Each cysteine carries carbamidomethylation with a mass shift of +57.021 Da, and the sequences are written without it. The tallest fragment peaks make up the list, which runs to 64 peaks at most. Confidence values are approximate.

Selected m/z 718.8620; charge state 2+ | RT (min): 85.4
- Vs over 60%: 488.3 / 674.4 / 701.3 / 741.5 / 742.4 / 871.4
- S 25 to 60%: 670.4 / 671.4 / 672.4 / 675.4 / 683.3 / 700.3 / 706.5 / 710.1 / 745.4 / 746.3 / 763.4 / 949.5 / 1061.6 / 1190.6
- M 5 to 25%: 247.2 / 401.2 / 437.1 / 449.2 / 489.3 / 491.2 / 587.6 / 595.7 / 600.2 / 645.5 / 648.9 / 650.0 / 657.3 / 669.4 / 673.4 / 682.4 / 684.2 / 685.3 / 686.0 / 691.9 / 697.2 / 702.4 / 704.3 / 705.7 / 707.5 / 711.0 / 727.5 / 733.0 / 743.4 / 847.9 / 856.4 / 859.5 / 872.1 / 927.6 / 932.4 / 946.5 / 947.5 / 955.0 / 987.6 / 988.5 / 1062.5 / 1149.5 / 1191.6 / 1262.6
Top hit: VFEDSNAWSLLR
Probability correct: 99%
Modifications: none; Mass error: -0.1 ppm; Intensity explained: 37%; Backbone bonds with an ion: 11 of 11; Protein match: Glycogen synthase (glgA, P0A6V0); Residues: 422-433; Taxon: Escherichia coli; Stretches of unproven order: none
Ions assigned:
b2: 247.2
y3: 401.2
y4: 488.3
y4 M+1: 489.3
b4: 491.2
y11²⁺: 669.4
y5: 674.4
y5 M+1: 675.4
precursor-H2O²⁺: 710.1
y6: 745.4
b7: 763.4
y7: 859.5
b8-NH3: 932.4
y8: 946.5
y8 M+1: 947.5
b8: 949.5
y9: 1061.6
y9 M+1: 1062.5
b10: 1149.5
y10: 1190.6
y10 M+1: 1191.6
b11: 1262.6

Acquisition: The sample under study is from Escherichia coli. Recorded for this sample: method: C18 nanoLC, Orbitrap Fusion Lumos, positive mode, DDA CID. Protein digestion was performed with trypsin. Ions fragmented via CID. Fragment m/z values are accurate only to about 0.5.